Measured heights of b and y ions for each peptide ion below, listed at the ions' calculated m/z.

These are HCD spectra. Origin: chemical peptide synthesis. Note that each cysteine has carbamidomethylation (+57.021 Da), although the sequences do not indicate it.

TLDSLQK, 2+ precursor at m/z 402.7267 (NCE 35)
147.113 16 y1
215.139 20 b2
275.171 24 y2
330.166 3 b3
352.203 2 y6 2+
388.255 11 y3
475.287 29 y4
590.314 100 y5
703.398 19 y6

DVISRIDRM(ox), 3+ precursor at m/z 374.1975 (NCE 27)
166.053 10 y1
215.103 7 b2
322.154 2 y2
353.687 1 y5 2+
397.203 24 y6 2+
400.219 5 b7 2+
453.745 100 y7 2+
503.279 2 y8 2+
550.265 2 y4
799.431 3 b7

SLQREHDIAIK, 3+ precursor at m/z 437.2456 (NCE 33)
147.113 31 y1
201.123 10 b2
243.145 2 b4 2+
260.197 10 y2
329.182 1 b3
331.234 6 y3
348.706 1 y6 2+
376.196 10 b6 2+
433.709 100 b7 2+
444.318 6 y4
485.283 3 b4
490.251 20 b8 2+
491.277 3 y8 2+
525.770 12 b9 2+
555.307 11 y9 2+
559.345 4 y5
582.312 1 b10 2+
611.849 3 y10 2+
614.326 5 b5
696.404 1 y6
751.385 3 b6
825.446 1 y7
866.411 11 b7
979.496 1 b8
1050.533 3 b9

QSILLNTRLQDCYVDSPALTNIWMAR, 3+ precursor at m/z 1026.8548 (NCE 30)
175.119 27 y1
216.098 25 b2
246.156 6 y2
329.182 27 b3
377.197 9 y3
442.266 21 b4
563.276 29 y4
586.816 25 y10 2+
676.360 19 y5
790.403 24 y6
891.451 45 y7
910.454 6 b15 2+
1004.535 30 y8
1075.572 23 y9
1172.625 100 y10
1259.656 50 y11
1262.607 25 y21 2+
1282.711 7 b11
1319.149 9 y22 2+
1374.683 62 y12
1375.691 49 y23 2+

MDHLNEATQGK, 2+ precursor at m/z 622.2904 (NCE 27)
147.113 6 y1
204.134 20 y2
247.075 2 b2
332.193 7 y3
384.134 38 b3
433.241 9 y4
497.218 20 b4
499.257 100 y9 2+
504.278 11 y5
556.770 22 y10 2+
611.261 6 b5
633.320 9 y6
740.303 10 b6
747.363 45 y7
811.340 16 b7
860.447 33 y8
912.388 7 b8
997.506 4 y9
1040.447 7 b9
1097.468 5 b10
1112.533 4 y10

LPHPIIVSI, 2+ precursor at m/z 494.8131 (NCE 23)
110.071 1 Imm-H
132.102 29 y1
211.144 1 b2
219.134 100 y2
279.674 1 b5 2+
318.202 9 y3
336.216 3 b6 2+
348.203 6 b3
385.750 6 b7 2+
389.745 1 y7 2+
429.266 14 b8 2+
431.286 1 y4
438.271 1 y8 2+
445.256 1 b4
558.340 7 b5
641.423 1 y6
671.424 30 b6
770.492 78 b7
778.482 1 y7
857.524 31 b8
875.535 1 y8

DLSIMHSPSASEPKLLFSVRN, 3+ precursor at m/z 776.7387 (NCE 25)
133.061 24 y1
229.118 27 b2
316.150 22 b3
429.234 12 b4
537.327 62 y9 2+
560.275 10 b5
622.331 24 y5
735.415 17 y6
772.925 57 y14 2+
784.366 16 b7
797.401 20 b15 2+
816.441 65 y15 2+
848.499 16 y7
884.971 100 y16 2+
950.491 58 y17 2+
1007.033 16 y18 2+
1050.549 19 y19 2+
1255.562 20 b12

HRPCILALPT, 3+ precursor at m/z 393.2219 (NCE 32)
120.066 1 y1
147.587 2 b2 2+
217.118 77 y2
276.129 19 b4 2+
294.167 13 b2
330.202 1 y3
332.671 61 b5 2+
389.213 100 b6 2+
424.732 70 b7 2+
481.274 3 b8 2+
551.251 14 b4
664.335 41 b5
777.419 24 b6
848.456 69 b7
961.540 1 b8